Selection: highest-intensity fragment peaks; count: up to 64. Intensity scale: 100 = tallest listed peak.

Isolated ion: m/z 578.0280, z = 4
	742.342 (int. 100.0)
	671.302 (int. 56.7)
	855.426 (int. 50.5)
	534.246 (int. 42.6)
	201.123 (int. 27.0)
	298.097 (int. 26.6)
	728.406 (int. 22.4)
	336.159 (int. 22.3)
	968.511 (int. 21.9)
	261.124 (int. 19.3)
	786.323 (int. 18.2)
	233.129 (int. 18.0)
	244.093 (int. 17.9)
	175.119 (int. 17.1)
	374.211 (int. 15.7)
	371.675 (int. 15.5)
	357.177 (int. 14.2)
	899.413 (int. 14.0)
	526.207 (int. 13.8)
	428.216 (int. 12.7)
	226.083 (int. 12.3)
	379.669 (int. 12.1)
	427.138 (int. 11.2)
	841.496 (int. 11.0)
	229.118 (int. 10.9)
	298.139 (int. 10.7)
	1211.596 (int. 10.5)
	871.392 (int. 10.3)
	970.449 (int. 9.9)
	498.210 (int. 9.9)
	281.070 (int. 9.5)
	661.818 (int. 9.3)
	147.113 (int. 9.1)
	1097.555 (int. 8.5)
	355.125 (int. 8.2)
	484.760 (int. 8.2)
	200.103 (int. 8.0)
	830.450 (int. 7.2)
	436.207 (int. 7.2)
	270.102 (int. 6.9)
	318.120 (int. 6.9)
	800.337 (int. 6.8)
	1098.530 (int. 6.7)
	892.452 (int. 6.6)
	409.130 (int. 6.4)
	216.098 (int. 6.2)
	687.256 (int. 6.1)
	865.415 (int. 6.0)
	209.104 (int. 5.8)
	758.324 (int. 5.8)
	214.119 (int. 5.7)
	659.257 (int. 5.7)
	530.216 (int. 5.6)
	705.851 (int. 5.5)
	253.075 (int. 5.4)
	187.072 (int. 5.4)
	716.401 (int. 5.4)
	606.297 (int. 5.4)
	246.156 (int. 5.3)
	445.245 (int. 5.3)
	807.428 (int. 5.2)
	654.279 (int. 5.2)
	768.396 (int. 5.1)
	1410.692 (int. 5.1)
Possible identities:
1. VEC[Carbamidomethyl]HPYLAQNELIAHC[Carbamidomethyl]QAR - firm
Modified residues: carbamidomethylation on C3 and carbamidomethylation on C16; Molecular formula: C98H153N31O30S2; Theoretical neutral mass: 2308.0841 Da; Precursor error: -0.5 ppm; Intensity explained: 78%; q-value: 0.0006; Observed mass: 2308.083 Da; Termini: one end was not made by the enzyme; Order taken from the database: V1-E2, C3-H4, P5-Y6
Fragment annotation: y1 (175.119), y2 (246.156), y3 (374.211), y4 (534.246), y5 (671.302), y5^2+ (336.159), y6 (742.342), y6^2+ (371.675), y7 (855.426), y7^2+ (428.216), y8 (968.511), y8^2+ (484.760), y9 (1097.555), y10 (1211.596), y10^2+ (606.297), y12 (1410.692), y12^2+ (705.851), y15^2+ (892.452), b2 (229.118), b4 (526.207), b6 (786.323), b7 (899.413), b8 (970.449), y5-NH3 (654.279), y11-NH3^2+ (661.818), a2 (201.123), a4 (498.210), AQ internal (200.103), AH internal (209.104), NE-CO internal (216.098), NE-H2O internal (226.083), PY-CO internal (233.129), NE internal (244.093), PY internal (261.124), C[Carbamidomethyl]H-CO internal (270.102), C[Carbamidomethyl]H internal (298.097), NEL internal (357.177), EC[Carbamidomethyl]H-H2O internal (409.130), EC[Carbamidomethyl]H internal (427.138), PYLA internal (445.245)

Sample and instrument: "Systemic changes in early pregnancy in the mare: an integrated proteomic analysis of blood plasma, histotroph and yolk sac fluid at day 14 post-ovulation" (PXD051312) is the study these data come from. Organism: Equus caballus. Digest: trypsin. The fragments were produced by HCD.